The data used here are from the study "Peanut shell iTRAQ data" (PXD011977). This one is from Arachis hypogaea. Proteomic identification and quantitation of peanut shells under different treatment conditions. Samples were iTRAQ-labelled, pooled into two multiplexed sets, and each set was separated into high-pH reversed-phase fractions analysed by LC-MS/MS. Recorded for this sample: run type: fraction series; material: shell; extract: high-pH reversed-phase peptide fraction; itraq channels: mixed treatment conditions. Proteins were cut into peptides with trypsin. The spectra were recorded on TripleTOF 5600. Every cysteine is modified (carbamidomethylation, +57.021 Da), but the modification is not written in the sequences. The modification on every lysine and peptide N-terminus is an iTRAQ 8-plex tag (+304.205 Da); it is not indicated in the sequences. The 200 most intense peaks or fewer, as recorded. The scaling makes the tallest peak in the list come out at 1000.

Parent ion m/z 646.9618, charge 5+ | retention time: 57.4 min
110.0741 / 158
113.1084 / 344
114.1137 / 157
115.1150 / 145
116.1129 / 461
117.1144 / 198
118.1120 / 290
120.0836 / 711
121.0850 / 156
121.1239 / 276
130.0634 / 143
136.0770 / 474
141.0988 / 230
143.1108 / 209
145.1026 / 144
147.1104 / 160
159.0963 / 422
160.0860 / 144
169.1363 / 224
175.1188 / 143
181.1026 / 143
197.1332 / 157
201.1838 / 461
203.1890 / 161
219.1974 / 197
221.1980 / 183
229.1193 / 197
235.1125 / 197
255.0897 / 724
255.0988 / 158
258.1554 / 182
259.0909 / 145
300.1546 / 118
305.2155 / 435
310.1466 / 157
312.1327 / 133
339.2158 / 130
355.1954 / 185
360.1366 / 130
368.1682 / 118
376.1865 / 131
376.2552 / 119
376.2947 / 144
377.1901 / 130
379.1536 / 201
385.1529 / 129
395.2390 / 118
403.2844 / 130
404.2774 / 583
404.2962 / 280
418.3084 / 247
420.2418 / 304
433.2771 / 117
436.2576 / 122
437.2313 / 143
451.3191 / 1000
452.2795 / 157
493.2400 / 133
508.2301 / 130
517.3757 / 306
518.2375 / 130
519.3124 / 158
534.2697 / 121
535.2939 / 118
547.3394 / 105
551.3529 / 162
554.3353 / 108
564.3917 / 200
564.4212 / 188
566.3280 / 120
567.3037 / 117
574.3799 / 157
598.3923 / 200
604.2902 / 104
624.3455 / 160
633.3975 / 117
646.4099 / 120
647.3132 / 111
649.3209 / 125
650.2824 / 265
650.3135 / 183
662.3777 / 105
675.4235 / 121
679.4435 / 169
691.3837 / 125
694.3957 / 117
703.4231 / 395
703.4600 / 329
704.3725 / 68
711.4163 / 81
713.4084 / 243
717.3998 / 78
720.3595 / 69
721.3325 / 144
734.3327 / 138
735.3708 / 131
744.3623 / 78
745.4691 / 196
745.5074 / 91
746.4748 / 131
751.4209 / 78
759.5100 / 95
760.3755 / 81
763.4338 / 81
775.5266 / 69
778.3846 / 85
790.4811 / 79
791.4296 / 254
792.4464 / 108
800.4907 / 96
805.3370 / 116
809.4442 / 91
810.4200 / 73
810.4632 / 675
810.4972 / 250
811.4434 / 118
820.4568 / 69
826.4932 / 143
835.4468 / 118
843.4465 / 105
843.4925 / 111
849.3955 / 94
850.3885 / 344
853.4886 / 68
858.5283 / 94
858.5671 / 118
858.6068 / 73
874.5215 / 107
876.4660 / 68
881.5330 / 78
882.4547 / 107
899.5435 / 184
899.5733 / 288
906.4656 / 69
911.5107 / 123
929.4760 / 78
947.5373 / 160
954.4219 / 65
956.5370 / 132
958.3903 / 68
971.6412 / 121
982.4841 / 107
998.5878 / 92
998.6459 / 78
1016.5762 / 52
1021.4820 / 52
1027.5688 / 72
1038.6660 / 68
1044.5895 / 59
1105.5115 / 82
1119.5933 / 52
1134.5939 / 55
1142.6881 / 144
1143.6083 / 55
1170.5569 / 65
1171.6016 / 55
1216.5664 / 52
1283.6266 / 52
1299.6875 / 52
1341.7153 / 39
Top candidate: VIGEPVVSGLVLDESWLWHPDFK
Match probability: 99%
Lower-ranked matches: none
Modifications: only the fixed ones
Error: +2.8 ppm
Intensity explained: 24%
Species: Arachis hypogaea
Observed mass: 3229.773 Da
Explained peaks: imm(H) 110.0741, reporter ion 113.1084, reporter ion 114.1137, reporter ion 115.1150, reporter ion 116.1129, reporter ion 117.1144, reporter ion 118.1120, int(IGE) 300.1546, b1 404.2774, int(LWH) 437.2313, y1 451.3191, y6^2+ 567.3037, b3 574.3799, y2 598.3923, b4 703.4231, y3 713.4084, y4-18 792.4464, b5 800.4907, y4 810.4632, y19^3+ 843.4465, b6-18 881.5330, y11^2+ 882.4547, b6 899.5435, y5 947.5373, b9 1142.6881